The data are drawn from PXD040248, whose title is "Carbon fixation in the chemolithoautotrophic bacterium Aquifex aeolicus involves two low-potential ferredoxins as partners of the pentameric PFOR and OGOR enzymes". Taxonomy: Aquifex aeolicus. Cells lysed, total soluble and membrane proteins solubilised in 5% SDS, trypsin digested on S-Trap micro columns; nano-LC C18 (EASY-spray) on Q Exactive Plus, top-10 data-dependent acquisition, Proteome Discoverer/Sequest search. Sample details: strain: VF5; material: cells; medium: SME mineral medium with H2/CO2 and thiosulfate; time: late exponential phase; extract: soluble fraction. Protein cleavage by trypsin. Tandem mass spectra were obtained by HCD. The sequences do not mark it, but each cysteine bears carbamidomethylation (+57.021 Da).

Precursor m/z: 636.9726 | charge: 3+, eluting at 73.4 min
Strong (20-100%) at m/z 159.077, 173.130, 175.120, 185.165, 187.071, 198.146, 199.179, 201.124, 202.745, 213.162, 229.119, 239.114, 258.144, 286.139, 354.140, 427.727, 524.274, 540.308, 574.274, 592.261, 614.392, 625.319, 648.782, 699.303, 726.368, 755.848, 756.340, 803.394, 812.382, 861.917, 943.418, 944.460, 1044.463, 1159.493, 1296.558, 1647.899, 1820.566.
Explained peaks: y4 = 524.274, y5 = 625.319, y6 = 726.368, y8 = 943.418, y9 = 1044.463, y10 = 1159.493, y11 = 1296.558, y11²⁺ = 648.782, y12²⁺ = 699.303, y13²⁺ = 755.848, y14²⁺ = 812.382, y15²⁺ = 861.917, b2 = 187.071, b3 = 286.139, a2 = 159.077, a3 = 258.144, internal-TH = 239.114, internal-THD = 354.140
Top candidate: ADVIITHDTGCTTTFEK
Match confidence: high
Close rivals: nothing close
Formula: C81H129N21O30S; Calculated mass: 1907.8935 Da; Error: +1.3 ppm; Backbone bonds with an ion: 11 of 16; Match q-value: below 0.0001; Measured neutral mass: 1907.896 Da; Order not shown by the fragments: A1-D2, G10-C11, T14-K17